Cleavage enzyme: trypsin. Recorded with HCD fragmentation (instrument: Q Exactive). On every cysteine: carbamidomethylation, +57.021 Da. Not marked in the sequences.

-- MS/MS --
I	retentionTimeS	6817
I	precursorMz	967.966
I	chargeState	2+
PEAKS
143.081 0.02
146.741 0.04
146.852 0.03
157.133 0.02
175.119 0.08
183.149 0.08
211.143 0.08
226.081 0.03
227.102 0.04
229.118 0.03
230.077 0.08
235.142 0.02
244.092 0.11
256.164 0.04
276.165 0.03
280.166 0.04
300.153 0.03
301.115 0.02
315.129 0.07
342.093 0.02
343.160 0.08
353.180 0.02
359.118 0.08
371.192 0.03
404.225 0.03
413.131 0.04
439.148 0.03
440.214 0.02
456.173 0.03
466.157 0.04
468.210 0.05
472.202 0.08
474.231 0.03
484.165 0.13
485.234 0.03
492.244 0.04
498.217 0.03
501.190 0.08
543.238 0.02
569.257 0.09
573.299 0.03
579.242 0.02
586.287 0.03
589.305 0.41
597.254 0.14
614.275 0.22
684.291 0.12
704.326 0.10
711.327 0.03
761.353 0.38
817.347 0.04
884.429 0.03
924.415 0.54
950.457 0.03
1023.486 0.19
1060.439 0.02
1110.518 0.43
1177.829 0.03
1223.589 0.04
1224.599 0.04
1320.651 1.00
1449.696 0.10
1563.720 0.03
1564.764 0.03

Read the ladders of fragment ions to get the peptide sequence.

For precursor m/z 967.966 and charge 2+: neutral mass 1933.917 Da.

We read the y series from the C-terminus, starting from water plus a proton (19.018):
y1 175.119: +156.101 = R
y2 276.165: +101.046 = T
y3 404.225: +128.060 = Q
y5 589.305: +185.080 = possibly A + N, or G + Q (order not shown)
y6 704.326: +115.021 = D
y7 761.353: +57.027 = G
y8 924.415: +163.062 = Y
y9 1023.486: +99.071 = V
y10 1110.518: +87.032 = S
y11 1223.589: +113.071 = L/I
y12 1320.651: +97.062 = P
y13 1449.696: +129.045 = E
Last y ion to MH+: 485.23 = a gap, not read here

b series from the N-terminal end, starting value H+ (1.007):
b2 143.081: +142.074 = a gap consistent with A + A
b3 256.164: +113.083 = L/I
b4 371.192: +115.028 = D

From b 371.192, y 1449.696 and the neutral mass: 115.04 = D

From these steps alone: (142.074 Da)LDDEPLSVYGD(185.080 Da)QTR. I and L are not distinguished.

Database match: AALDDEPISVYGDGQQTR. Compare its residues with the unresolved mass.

AA accounts for the 142.074 gap (calc. 142.074).
GQ accounts for the 185.080 gap (calc. 185.080).
Whole peptide: calculated 1933.902 Da, measured 1933.917.

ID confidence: 0.90
Fragment matches:
175.12,y1
276.17,y2
404.23,y3
589.31,y5
704.33,y6
761.35,y7
924.42,y8
1023.49,y9
1110.52,y10
1223.59,y11
1320.65,y12
1449.70,y13
143.08,b2
256.16,b3
371.19,b4
353.18,b4-H2O
468.21,b5-H2O
597.25,b6-H2O
183.15,int PI-CO
211.14,int PI
227.10,int EP
229.12,int LD
230.08,int GDG
300.15,int ALD
301.12,int DGQ
1224.60,y11 isotope